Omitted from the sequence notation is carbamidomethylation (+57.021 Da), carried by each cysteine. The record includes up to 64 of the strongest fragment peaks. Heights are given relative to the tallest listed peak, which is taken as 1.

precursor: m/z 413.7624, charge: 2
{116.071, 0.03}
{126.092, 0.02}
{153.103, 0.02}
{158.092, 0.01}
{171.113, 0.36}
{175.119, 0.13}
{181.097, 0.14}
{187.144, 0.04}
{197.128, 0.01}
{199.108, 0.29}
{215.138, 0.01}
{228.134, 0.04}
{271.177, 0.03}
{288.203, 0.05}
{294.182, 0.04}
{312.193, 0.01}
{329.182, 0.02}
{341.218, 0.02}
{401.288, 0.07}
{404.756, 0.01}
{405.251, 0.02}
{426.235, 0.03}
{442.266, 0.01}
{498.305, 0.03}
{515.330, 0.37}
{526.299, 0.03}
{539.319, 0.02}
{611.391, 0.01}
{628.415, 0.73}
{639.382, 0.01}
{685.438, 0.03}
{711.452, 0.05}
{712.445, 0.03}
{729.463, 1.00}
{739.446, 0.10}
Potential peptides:
* PTINILR [secure]
Modifications: none | Elemental formula: C37H67N11O10 | Precursor error: +3.6 ppm | Backbone bonds with an ion: 6 of 6 | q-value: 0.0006 | Peptide ends: one end was not made by the enzyme | Order not shown by the fragments: none
Identified fragments:
175.119 y1
288.203 y2
401.288 y3
515.330 y4
628.415 y5
729.463 y6
199.108 b2
312.193 b3
426.235 b4
539.319 b5
158.092 y1-17
271.177 y2-17
498.305 y4-17
611.391 y5-17
711.452 y6-18
181.097 b2-18
294.182 b3-18
171.113 a2
404.756 p-18^2
405.251 p-17^2
187.144 int TI-28
197.128 int TI-18
215.138 int TI
228.134 int IN
329.182 int TIN
341.218 int INI
442.266 int TINI

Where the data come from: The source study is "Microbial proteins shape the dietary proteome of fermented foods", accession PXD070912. Recorded for this sample: material: tempeh; extract: SDS lysate, S-Trap tryptic peptides. Digestion was done with trypsin. The peptide ions were fragmented by HCD; the mass spectrometer was Orbitrap Exploris 480.